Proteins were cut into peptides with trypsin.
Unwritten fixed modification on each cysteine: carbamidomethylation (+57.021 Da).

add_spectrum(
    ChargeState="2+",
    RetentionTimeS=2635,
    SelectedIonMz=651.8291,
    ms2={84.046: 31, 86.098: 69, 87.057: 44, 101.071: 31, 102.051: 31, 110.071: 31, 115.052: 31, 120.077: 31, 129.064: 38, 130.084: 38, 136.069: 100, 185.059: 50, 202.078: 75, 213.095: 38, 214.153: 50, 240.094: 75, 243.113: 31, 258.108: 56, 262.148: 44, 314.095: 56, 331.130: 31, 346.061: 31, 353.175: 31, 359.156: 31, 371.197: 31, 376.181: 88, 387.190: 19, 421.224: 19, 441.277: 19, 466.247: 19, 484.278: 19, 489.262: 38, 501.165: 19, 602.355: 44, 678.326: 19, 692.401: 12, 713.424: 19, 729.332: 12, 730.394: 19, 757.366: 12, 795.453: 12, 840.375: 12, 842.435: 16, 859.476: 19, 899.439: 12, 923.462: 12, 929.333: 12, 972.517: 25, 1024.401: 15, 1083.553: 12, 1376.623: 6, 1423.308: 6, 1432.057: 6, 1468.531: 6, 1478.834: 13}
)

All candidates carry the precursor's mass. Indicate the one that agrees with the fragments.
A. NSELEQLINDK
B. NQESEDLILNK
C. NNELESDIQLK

Selected: A, NSELEQLINDK. The number of matched b and y ions is 9 for A, 2 for B and 0 for C.

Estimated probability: 0.99
Annotated peaks: 376.181 is y3+, 202.078 is b2+, 240.094 is int EQ-H2O, 86.098 is immonium L/I, 314.095 is b3-NH3+, 258.108 is int EQ, 185.059 is b2-NH3+, 87.057 is a1+, 262.148 is y2+, 602.355 is y5+, 130.084 is y1-NH3+, 489.262 is y4+, 84.046 is immonium E-H2O, 101.071 is immonium Q, 331.130 is b3+, 353.175 is int LEQ-H2O, 359.156 is y3-NH3+, 371.197 is int LEQ, 972.517 is y8+, 421.224 is y7-H2O++, 484.278 is int LEQL, 730.394 is y6+, 859.476 is y7+, 842.435 is y7-NH3+, 1083.553 is y9-H2O+